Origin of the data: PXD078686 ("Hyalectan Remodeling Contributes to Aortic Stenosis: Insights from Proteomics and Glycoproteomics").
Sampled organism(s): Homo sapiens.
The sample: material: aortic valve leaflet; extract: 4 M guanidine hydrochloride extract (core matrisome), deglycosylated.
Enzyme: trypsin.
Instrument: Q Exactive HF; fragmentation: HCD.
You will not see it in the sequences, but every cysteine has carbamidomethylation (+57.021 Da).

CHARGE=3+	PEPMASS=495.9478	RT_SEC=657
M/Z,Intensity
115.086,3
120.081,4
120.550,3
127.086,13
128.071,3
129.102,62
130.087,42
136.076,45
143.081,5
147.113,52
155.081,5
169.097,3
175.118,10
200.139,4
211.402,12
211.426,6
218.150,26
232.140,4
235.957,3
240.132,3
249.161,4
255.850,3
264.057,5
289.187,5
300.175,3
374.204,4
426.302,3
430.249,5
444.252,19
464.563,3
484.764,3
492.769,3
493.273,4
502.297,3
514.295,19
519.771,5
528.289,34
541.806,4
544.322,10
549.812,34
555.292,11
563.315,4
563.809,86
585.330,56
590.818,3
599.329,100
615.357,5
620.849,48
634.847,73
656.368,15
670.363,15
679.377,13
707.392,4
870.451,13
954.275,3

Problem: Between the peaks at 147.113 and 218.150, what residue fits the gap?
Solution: Observed difference: 71.037. Matching residue: alanine (A). Residue mass: 71.037.

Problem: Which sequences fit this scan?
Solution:
1) LRRPGGSYPAAAAAK [secure]

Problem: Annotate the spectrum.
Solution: 115.086 int. AA-28; 127.086 b2-17^2+; 129.102 y1-18; 130.087 y1-17; 136.076 Y immonium; 143.081 int. AA; 147.113 y1; 155.081 int. PG; 169.097 int. PA; 200.139 y2-18; 218.150 y2; 240.132 int. PAA; 289.187 y3; 300.175 y7^2+; 444.252 b8^2+; 492.769 b9^2+; 502.297 y6; 519.771 b10-17^2+; 528.289 b10^2+; 555.292 b11-17^2+; 563.809 b11^2+; 590.818 b12-17^2+; 599.329 b12^2+; 634.847 b13^2+; 670.363 b14^2+; 707.392 b7-17; 870.451 b8-17

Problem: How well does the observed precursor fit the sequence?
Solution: The calculated m/z equals 495.9477; accordingly, the error equals +0.3 ppm.

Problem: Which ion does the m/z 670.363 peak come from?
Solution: m/z 670.363 corresponds to b14^2+, i.e. the first 14 residues (LRRPGGSYPAAAAA), charge 2+.